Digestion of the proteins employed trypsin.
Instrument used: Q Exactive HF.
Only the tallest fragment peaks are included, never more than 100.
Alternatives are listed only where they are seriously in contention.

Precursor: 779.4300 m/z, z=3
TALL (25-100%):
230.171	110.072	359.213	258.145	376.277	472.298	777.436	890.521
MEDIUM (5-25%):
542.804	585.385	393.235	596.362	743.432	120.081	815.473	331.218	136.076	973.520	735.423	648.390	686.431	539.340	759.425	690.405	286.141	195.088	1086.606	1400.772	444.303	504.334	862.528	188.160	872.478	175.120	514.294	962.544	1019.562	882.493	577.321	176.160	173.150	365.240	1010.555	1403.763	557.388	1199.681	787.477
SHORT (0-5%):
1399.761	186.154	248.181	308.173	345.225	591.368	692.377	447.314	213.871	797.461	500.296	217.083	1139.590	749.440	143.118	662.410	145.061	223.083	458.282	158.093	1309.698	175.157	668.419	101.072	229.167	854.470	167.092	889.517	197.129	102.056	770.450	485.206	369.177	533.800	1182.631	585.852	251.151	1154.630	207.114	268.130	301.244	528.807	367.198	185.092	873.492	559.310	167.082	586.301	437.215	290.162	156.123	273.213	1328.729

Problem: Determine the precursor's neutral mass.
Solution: Evaluating 3 × (m/z − 1.00728) gives 2335.268 Da.

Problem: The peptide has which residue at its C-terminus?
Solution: Lysine, K.

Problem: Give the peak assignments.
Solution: y1 (376.277) | y2 (447.314) | y3 (504.334) | y4 (591.368) | y5 (648.390) | y6 (735.423) | y7 (882.493) | y9 (1010.555) | y10 (1139.590) | y12 (1309.698) | b1 (393.235) | b3 (577.321) | b4 (690.405) | b5 (777.436) | b6 (890.521) | b7++ (514.294) | b8++ (542.804) | b11++ (692.377) | y6-H2O++ (359.213) | b3-H2O (559.310) | b5-H2O (759.425) | b8-H2O++ (533.800) | a1 (365.240) | a4 (662.410) | a5 (749.440) | a6 (862.528) | SG internal (145.061) | PS-H2O internal (167.082) | HG-CO internal (167.092) | PS internal (185.092) | HG internal (195.088) | LH internal (251.151) | LHG internal (308.173) | HGIE internal (437.215) | immonium E (102.056) | immonium H (110.072) | immonium F (120.081) | immonium Y (136.076) | cleaved tag (230.171)

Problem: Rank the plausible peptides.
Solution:
1) (tmt)-YPSLSLHGIEGAFSGSGAK(tmt) (confidence 0.99)
Probable co-eluting peptide: (tmt)-ELLTEFGYK(tmt), charge 2, m/z 779.45; its peaks: b2 (472.298) | y2 (539.340) | b3 (585.385) | y3 (596.362) | b4 (686.431) | y4 (743.432) | b5 (815.473) | y5 (872.478) | b6 (962.544) | y6 (973.520) | b7 (1019.562) | y7 (1086.606) | b8 (1182.631)